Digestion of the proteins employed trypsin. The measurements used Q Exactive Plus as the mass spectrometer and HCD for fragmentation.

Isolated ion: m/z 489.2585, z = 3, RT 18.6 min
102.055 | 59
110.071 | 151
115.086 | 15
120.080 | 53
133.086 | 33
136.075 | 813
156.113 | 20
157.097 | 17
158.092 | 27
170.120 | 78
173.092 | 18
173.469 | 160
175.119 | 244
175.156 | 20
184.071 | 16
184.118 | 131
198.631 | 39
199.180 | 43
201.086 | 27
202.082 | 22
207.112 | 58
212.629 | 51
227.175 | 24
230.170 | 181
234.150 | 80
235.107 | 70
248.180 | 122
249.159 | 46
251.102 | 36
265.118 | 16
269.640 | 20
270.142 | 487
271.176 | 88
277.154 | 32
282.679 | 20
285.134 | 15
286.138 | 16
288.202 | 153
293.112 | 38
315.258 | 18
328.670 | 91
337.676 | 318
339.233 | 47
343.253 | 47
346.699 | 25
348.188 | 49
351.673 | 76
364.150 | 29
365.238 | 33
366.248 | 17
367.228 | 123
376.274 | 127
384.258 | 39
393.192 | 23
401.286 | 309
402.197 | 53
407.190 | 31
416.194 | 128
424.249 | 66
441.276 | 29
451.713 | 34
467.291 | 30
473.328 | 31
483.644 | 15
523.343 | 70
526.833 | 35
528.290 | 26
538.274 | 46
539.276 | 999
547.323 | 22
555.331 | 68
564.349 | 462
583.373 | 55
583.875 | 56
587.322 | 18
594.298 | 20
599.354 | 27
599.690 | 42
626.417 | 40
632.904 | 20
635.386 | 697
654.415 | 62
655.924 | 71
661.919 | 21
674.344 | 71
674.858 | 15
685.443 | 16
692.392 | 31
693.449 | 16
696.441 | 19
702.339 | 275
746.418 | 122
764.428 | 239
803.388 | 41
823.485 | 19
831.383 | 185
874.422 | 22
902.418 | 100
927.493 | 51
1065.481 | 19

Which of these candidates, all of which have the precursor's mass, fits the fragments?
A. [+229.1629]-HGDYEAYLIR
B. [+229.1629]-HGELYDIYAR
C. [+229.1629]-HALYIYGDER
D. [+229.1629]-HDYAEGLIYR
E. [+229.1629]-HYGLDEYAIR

A, which is [+229.1629]-HGDYEAYLIR.

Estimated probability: 0.99
Ions assigned: 102.06: imm E, 110.07: imm H, 136.08: imm Y, 158.09: y_1-NH3, 173.09: int(EA-CO), 175.12: y_1, 184.12: b_1^2, 199.18: int(LI-CO), 201.09: int(EA), 207.11: int(AY-CO), 212.63: b_2^2, 227.18: int(LI), 230.17: tag ion, 235.11: int(AY), 249.16: int(YL-CO), 265.12: int(YE-CO), 270.14: b_3^2, 271.18: y_2-NH3, 277.15: int(YL), 282.68: y_4^2, 288.20: y_2, 293.11: int(YE), 339.23: a_1, 348.19: int(AYL), 351.67: b_4^2, 364.15: int(YEA), 367.23: b_1, 384.26: y_3-NH3, 401.29: y_3, 407.19: b_5-H2O^2, 416.19: b_5^2, 424.25: b_2, 451.71: b_6^2, 539.28: b_3, 547.32: y_4-NH3, 564.35: y_4, 635.39: y_5, 674.34: a_4, 702.34: b_4, 746.42: y_6-H2O, 764.43: y_6, 803.39: a_5, 831.38: b_5, 874.42: a_6, 902.42: b_6, 927.49: y_7, 1065.48: b_7